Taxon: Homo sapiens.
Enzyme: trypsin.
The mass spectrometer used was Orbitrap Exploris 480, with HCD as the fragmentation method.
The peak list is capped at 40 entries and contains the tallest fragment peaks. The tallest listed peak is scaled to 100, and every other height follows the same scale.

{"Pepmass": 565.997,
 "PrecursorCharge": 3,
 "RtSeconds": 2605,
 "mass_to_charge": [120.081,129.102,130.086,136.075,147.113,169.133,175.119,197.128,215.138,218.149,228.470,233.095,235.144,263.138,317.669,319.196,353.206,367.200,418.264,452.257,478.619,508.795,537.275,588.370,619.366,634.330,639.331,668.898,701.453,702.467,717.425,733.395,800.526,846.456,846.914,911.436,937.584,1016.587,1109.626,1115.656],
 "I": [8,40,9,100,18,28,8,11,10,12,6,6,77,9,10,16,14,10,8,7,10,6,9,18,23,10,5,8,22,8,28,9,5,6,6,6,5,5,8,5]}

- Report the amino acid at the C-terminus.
  Lysine, symbol K.

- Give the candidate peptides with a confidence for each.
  {"YVPVKGDHVIGIVTAK": "secure, 99%"}

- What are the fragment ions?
  136.075: immonium Y
235.144: a2
129.102: y1-H2O
169.133: int(VP-CO)
717.425: y14^2+
619.366: y12^2+
701.453: y7
588.370: y6
147.113: y1
319.196: y3
218.149: y2
197.128: int(VP)
478.619: y14^3+
634.330: int(PVKGDH)
263.138: b2
130.086: y1-NH3
1109.626: y11
668.898: y13^2+
418.264: y4
937.584: y9
800.526: y8